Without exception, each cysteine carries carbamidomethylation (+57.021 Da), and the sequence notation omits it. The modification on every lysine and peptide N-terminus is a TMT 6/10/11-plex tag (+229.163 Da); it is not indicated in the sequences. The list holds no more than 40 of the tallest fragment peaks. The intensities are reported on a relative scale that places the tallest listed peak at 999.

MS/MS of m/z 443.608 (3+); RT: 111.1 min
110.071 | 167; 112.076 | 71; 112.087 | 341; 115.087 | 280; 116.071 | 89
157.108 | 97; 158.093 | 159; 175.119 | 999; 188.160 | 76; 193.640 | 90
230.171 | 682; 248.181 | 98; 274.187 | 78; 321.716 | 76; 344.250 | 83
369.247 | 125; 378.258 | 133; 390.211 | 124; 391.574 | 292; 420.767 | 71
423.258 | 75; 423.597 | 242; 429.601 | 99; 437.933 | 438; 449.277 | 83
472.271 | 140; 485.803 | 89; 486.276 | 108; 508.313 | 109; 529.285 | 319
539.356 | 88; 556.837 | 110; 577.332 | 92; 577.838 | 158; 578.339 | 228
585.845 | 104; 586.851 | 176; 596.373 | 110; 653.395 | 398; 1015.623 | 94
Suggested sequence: RLGGGLGGTRR, probability 0.90
Molecular formula: C52[13C]4H102N21[15N]O15 | Intensity explained: 54% | Backbone bonds with an ion: 4 of 10 | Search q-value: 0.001 | Protein match: U1 small nuclear ribonucleoprotein 70 kDa (Snrnp70, Q62376) | Location: 191-201 | Organism: Mus musculus | Order taken from the database: L2-G7, T9-R10
Peak assignments: 175.119 = y1; 230.171 = tag ion; 437.933 = parent-NH3^3+; 653.395 = b5-NH3; 112.087 = immonium R-NH3; 529.285 = y5-NH3; 158.093 = y1-NH3; 472.271 = y10^2+; 596.373 = b4-NH3; 157.108 = y1-H2O; 193.640 = b1^2+; 539.356 = b3-NH3; 449.277 = b8^2+; 420.767 = b7^2+

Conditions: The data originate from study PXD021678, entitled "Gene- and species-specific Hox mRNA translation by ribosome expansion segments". The biological source of the sample is Mus musculus. The peptides come from proteins digested with trypsin. Precursors were fragmented using HCD; instrument: LTQ Orbitrap Elite.